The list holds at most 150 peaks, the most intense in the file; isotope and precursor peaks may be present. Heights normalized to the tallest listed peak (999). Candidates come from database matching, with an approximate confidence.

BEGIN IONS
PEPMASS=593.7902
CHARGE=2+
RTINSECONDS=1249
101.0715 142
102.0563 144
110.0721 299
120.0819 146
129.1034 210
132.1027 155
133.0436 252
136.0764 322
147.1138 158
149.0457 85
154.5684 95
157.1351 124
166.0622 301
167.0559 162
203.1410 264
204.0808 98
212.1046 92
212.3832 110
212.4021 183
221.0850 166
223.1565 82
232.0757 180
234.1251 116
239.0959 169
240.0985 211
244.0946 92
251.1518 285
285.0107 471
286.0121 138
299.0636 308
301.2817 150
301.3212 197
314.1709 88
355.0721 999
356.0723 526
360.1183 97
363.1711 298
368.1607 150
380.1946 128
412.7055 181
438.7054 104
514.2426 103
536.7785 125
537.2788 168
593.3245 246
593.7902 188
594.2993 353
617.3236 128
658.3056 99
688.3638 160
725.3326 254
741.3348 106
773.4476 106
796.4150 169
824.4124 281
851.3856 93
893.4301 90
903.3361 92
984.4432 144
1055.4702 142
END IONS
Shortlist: {"GRDQGPNVC[Carbamidomethyl]AL": 0.99}
Precursor mass error: +8.2 ppm | Matched intensity: 22% | Bond coverage: 5 of 10 | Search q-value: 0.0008 | Neutral mass: 1185.566 Da | Cleavage: one end was not made by the enzyme
Interpreted peaks:
101.0715  immonium Q
132.1027  y1
133.0436  immonium C(cam)
203.1410  y2
363.1711  y3
412.7055  b8(2+)
514.2426  b5
593.7902  parent(2+)
725.3326  b7
796.4150  a8
824.4124  b8
984.4432  b9
1055.4702  b10

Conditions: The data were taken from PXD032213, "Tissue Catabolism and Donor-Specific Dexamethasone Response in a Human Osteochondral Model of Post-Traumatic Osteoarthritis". The sample comes from Homo sapiens. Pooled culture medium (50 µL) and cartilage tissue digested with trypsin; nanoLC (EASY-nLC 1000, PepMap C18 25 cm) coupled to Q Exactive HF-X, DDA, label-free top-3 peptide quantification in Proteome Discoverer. Sample conditions: material: explant culture medium; clinical group: normal (Collins grade 0-1); treatment: no treatment; time: pooled medium days 3-21; medium: low-glucose phenol red-free DMEM. The proteins underwent trypsin digestion. The instrument was Q Exactive HF-X, and the fragmentation method was HCD.